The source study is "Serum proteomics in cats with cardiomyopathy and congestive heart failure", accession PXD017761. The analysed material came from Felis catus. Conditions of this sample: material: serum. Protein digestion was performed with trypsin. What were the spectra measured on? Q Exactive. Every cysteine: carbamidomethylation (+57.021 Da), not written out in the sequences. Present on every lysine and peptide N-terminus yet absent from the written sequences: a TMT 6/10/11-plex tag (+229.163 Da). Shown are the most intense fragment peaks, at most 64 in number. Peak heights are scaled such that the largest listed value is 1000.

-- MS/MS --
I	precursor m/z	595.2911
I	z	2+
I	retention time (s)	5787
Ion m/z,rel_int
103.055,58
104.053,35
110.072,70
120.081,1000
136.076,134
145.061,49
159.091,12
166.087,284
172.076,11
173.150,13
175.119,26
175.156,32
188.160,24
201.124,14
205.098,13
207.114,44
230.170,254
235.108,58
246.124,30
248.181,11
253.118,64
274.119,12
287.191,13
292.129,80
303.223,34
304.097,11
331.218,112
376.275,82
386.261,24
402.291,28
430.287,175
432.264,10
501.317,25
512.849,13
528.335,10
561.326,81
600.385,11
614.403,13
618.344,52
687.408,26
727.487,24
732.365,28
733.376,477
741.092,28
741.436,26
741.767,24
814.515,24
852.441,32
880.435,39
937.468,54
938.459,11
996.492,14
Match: TVMGDFGSF (high, 99%)
Theoretical neutral mass: 1188.5688 Da | Share of listed intensity explained: 75% | Backbone bonds with an ion: 7 of 8 | Precursor neutral mass: 1188.568 Da | Cleavage: one end was not made by the enzyme | Order taken from the database: F6-G7
Fragment annotation:
mz,ion
120.081,imm F
733.376,b5
166.087,y1
230.170,intact tag
430.287,b2
331.218,b1
561.326,b3
292.129,y3-18
253.118,y2
235.108,y2-18
937.468,b7
618.344,b4
145.061,internal GS
104.053,imm M
303.223,a1
402.291,a2
205.098,internal FG
304.097,internal MGD